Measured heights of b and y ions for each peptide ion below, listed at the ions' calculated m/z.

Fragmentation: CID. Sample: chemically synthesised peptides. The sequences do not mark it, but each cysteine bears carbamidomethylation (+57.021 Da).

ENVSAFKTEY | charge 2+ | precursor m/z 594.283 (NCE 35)
845.404,100 y(7);
687.335,94 y(5);
540.266,84 y(4);
758.372,47 y(6);
1006.484,47 b(9);
412.171,29 y(3);
503.746,29 b(9)++;
182.081,24 y(1);
944.472,24 y(8);
244.093,19 b(2);
343.161,18 b(3);
648.299,13 b(6);
501.230,10 b(5);
877.441,10 b(8);
472.740,9 y(8)++;
430.193,8 b(4);
776.394,6 b(7);
311.124,4 y(2);
344.171,2 y(5)++;
423.206,1 y(7)++;
439.224,1 b(8)++

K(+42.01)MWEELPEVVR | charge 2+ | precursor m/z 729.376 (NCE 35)
599.351,100 y(5);
1156.600,66 y(9);
859.402,46 b(6);
841.478,37 y(7);
712.435,34 y(6);
970.520,32 y(8);
488.233,18 b(3);
302.153,14 b(2);
617.275,14 b(4);
746.318,10 b(5);
1184.566,9 b(9);
1283.634,9 b(10);
274.187,7 y(2);
373.256,4 y(3);
502.298,3 y(4);
578.803,3 y(9)++;
1287.640,3 y(10);
956.455,2 b(7);
1085.497,2 b(8)

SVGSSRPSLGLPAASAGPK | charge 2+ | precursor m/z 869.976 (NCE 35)
1041.569,100 b(11);
698.383,82 y(8);
1165.658,69 y(13);
1495.786,62 b(17);
1438.765,47 b(16);
1280.696,35 b(14);
776.926,32 y(17)++;
574.294,29 b(6);
1209.659,20 b(13);
1367.728,20 b(15);
301.187,19 y(3);
459.256,19 y(5);
372.224,14 y(4);
530.293,14 y(6);
928.485,10 b(10);
748.397,9 b(17)++;
826.460,9 y(18)++;
811.467,8 y(9);
704.899,7 y(15)++;
981.573,7 y(11);
661.383,6 y(14)++;
601.330,5 y(7);
758.379,5 b(8);
796.923,4 b(18)++;
1408.791,4 y(15);
569.814,3 b(12)++;
605.333,3 b(13)++;
1068.605,3 y(12);
1138.621,3 b(12);
1552.844,3 y(17);
244.129,2 b(3);
406.237,2 y(9)++;
583.332,2 y(13)++;
640.852,2 b(14)++;
671.347,2 b(7);
719.886,2 b(16)++;
1321.759,2 y(14);
521.288,1 b(11)++;
534.806,1 y(12)++;
684.367,1 b(15)++;
1592.839,1 b(18)

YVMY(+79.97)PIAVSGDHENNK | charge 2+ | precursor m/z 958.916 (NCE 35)
1280.623,100 y(12);
900.381,80 y(8);
918.383,40 b(7);
827.850,39 y(14)++;
1017.452,37 b(8);
1070.486,33 y(10);
637.209,32 b(4);
999.449,31 y(9);
641.300,27 y(5);
885.863,19 b(15)++;
762.330,16 y(13)++;
847.346,16 b(6);
375.199,14 y(3);
813.349,14 y(7);
756.327,11 y(6);
877.384,10 y(15)++;
1183.570,6 y(11);
394.180,5 b(3);
771.820,5 b(13)++;
828.842,5 b(14)++;
1104.484,5 b(9);
1276.532,5 b(11);
504.241,4 y(4);
734.262,4 b(5);
1413.591,4 b(12);
1523.653,4 y(13);
1542.633,4 b(13);
1654.693,3 y(14);
592.289,2 y(11)++;
1656.676,2 b(14);
1770.719,2 b(15);
500.228,1 y(9)++;
707.299,1 b(12)++;
1753.761,1 y(15)

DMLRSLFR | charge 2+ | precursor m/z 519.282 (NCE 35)
461.768,100 y(7)++;
863.444,10 b(7);
175.119,4 y(1);
716.376,4 b(6);
396.248,3 y(6)++;
247.075,2 b(2);
322.187,2 y(2);
435.271,1 y(3);
522.303,1 y(4)

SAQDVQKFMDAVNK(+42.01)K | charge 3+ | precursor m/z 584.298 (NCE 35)
716.394,100 y(6);
611.282,79 b(11)++;
431.261,74 y(3);
530.330,74 y(4);
732.879,57 y(12)++;
660.816,53 b(12)++;
796.909,51 y(13)++;
575.763,43 b(10)++;
717.838,40 b(13)++;
625.832,36 y(10)++;
601.367,35 y(5);
452.730,28 b(8)++;
518.250,24 b(9)++;
847.434,24 y(7);
904.452,22 b(8);
561.802,16 y(9)++;
675.366,16 y(11)++;
802.891,16 b(14)++;
501.230,15 b(5);
424.221,12 y(7)++;
358.701,11 y(6)++;
757.384,11 b(7);
629.289,9 b(6);
1035.493,8 b(9);
497.755,7 y(8)++;
287.135,5 b(3);
402.162,5 b(4);
301.187,4 y(5)++;
317.218,4 y(2);
379.196,2 b(7)++;
994.503,2 y(8);
1150.520,2 b(10);
1221.557,2 b(11);
265.668,1 y(4)++

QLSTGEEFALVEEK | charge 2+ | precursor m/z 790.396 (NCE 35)
504.266,100 y(4);
405.198,80 y(3);
835.456,69 y(7);
964.499,69 y(8);
1338.642,64 y(12);
1150.563,63 y(10);
617.350,58 y(5);
688.388,58 y(6);
726.367,35 y(13)++;
1175.594,33 b(11);
1251.610,30 y(11);
1093.541,27 y(9);
626.309,26 y(11)++;
745.336,22 b(7);
1076.526,19 b(10);
276.155,14 y(2);
242.150,13 b(2);
616.294,13 b(6);
1304.637,9 b(12);
669.825,8 y(12)++;
963.442,8 b(9);
430.230,6 b(4);
547.274,6 y(9)++;
1451.726,6 y(13);
892.405,5 b(8);
1433.679,5 b(13);
329.182,3 b(3);
418.232,2 y(7)++;
487.251,2 b(5)

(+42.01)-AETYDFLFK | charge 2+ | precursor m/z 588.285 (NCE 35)
669.361,100 y(5);
507.209,54 b(4);
832.424,48 y(6);
531.761,39 y(8)++;
933.472,33 y(7);
882.388,30 b(7);
294.181,22 y(2);
1029.456,21 b(8);
554.334,20 y(4);
344.145,19 b(3);
243.098,16 b(2);
407.265,14 y(3);
769.304,13 b(6);
467.239,8 y(7)++;
622.235,5 b(5);
416.716,3 y(6)++;
277.670,2 y(4)++;
335.184,2 y(5)++;
1062.514,1 y(8)

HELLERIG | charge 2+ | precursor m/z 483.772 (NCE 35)
700.435,100 y(6);
267.109,47 b(2);
829.478,38 y(7);
587.351,28 y(5);
389.714,19 b(6)++;
446.256,16 b(7)++;
474.267,15 y(4);
380.193,9 b(3);
345.224,7 y(3);
311.663,5 b(5)++;
493.277,4 b(4);
622.320,3 b(5);
237.637,1 y(4)++

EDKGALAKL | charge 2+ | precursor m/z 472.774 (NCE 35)
407.227,100 b(8)++;
408.253,59 y(8)++;
350.739,45 y(7)++;
813.446,35 b(8);
572.377,34 y(6);
685.352,27 b(7);
260.197,25 y(2);
444.318,16 y(4);
331.234,15 y(3);
343.179,10 b(7)++;
515.355,7 y(5);
700.472,7 y(7);
614.314,6 b(6);
215.600,3 b(4)++;
501.230,3 b(5);
245.077,2 b(2);
373.172,2 b(3);
430.193,2 b(4)